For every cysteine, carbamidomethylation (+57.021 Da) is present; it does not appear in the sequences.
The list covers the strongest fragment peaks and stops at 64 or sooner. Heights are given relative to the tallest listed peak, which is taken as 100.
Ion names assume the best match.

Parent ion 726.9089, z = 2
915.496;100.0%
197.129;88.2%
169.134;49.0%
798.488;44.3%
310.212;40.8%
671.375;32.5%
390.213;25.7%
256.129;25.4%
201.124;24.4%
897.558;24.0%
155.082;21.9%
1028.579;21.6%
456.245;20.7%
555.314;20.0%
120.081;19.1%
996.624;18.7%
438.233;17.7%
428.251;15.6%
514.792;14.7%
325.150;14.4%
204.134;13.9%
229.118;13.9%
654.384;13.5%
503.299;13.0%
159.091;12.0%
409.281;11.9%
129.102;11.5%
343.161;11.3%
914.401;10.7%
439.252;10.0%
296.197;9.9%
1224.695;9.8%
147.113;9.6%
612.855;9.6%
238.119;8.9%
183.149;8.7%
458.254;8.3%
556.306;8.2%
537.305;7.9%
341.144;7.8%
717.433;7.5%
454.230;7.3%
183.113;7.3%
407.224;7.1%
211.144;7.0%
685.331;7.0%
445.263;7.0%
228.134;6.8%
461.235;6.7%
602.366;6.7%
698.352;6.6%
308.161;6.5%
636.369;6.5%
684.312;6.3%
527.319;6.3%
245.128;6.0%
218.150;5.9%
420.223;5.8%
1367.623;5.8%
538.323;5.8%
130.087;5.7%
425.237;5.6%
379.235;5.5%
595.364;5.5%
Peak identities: {"147.11": "y1+ +K", "218.15": "y2+ +A", "461.24": "y5+ +AGD", "671.38": "y7+ +PL", "915.50": "y9+ +PF", "458.25": "y9++", "1028.58": "y10+ +L", "514.79": "y10++", "1224.70": "y12+ +PV", "612.86": "y12++", "229.12": "b2+ +Q[Deamidated]V", "425.24": "b4+ +PV", "538.32": "b5+ +L", "129.10": "y1-H2O+", "130.09": "y1-NH3+", "556.31": "y6-H2O+", "555.31": "y11-H2O++", "308.16": "b3-H2O+", "407.22": "b4-H2O+", "201.12": "a2+", "296.20": "internal VPV", "310.21": "internal PVL", "409.28": "internal VPVL", "454.23": "internal PLAGD", "120.08": "F immonium"}
Top candidate: Q[Deamidated]VPVLPFPLAGDAK
Posterior probability: 99%
Could also be: none
Modifications: deamidation on Q1
Chemical formula: C69H109N15O19
Mass error: +0.6 ppm
Intensity explained: 42%
Bonds covered: 7 of 13
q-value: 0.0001
Neutral mass: 1451.803 Da

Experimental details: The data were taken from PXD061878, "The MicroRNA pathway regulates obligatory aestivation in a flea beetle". Sample species: Psylliodes chrysocephalus. Sample conditions: material: whole body, adult females (pool of 4). Proteolysis was carried out with trypsin. Spectra were acquired by HCD fragmentation; the instrument was Q Exactive.